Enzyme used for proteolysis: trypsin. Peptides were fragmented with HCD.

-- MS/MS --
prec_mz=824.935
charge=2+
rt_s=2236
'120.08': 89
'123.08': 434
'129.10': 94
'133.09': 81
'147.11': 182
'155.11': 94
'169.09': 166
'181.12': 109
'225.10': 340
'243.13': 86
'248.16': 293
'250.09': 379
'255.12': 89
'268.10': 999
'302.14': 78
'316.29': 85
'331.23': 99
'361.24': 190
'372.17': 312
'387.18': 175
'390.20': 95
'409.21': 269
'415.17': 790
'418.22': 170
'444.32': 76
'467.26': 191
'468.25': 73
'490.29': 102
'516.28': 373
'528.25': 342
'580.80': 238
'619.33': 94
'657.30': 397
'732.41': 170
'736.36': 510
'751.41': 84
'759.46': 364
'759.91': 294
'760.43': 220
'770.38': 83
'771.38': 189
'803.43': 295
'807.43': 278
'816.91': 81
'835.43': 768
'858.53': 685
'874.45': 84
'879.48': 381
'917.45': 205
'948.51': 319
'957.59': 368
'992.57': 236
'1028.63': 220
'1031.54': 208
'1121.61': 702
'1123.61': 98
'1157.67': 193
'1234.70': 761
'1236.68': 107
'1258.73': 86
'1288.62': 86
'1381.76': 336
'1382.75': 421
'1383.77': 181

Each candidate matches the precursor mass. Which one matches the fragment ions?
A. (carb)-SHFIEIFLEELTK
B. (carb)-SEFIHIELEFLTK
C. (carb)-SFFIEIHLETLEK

A. Matched fragment ions of the b and y series: 19 for A, 9 for B and 6 for C.

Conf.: 99%
Peak assignments: 120.08 is Imm-F, 129.10 is y1-H2O, 147.11 is y1, 243.13 is internal IE, 248.16 is y2, 250.09 is b2-H2O, 268.10 is b2, 361.24 is y3, 387.18 is a3, 390.20 is internal FIE, 415.17 is b3, 490.29 is y4, 528.25 is b4, 619.33 is y5, 657.30 is b5, 732.41 is y6, 759.91 is y12^2+, 770.38 is b6, 879.48 is y7, 917.45 is b7, 992.57 is y8, 1121.61 is y9, 1234.70 is y10, 1288.62 is b10, 1381.76 is y11